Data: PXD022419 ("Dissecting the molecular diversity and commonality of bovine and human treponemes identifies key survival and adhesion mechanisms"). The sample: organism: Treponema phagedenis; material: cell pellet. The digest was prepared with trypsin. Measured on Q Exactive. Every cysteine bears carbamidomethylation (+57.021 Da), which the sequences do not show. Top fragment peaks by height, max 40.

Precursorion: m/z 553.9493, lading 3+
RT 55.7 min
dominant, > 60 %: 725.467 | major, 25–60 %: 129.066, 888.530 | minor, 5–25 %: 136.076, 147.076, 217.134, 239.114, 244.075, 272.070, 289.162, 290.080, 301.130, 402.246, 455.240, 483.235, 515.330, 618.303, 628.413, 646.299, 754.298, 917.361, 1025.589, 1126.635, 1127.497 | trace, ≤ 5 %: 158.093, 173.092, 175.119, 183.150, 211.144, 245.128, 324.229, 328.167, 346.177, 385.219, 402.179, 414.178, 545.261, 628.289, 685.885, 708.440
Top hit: ECPFTHYPLILGGR (confidence 0.99)
Modifications: only the fixed ones; Precursor error: +1.3 ppm; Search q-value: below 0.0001; Neutral mass: 1658.826 Da
Annotated peaks:
175.119	y(1)
289.162	y(3)
402.246	y(4)
515.330	y(5)
628.413	y(6)
725.467	y(7)
888.530	y(8)
1025.589	y(9)
1126.635	y(10)
685.885	y(12)(2+)
290.080	b(2)
158.093	y(1)-NH3
385.219	y(4)-NH3
708.440	y(7)-NH3
272.070	b(2)-H2O
754.298	b(6)-H2O
917.361	b(7)-H2O
1127.497	b(9)-H2O
183.150	internal-PL-CO
211.144	internal-PL
217.134	internal-PF-CO
239.114	internal-TH
245.128	internal-PF
301.130	internal-HY
324.229	internal-PLI
328.167	internal-PFT-H2O
346.177	internal-PFT
402.179	internal-THY
483.235	internal-PFTH
646.299	internal-PFTHY
136.076	immonium Y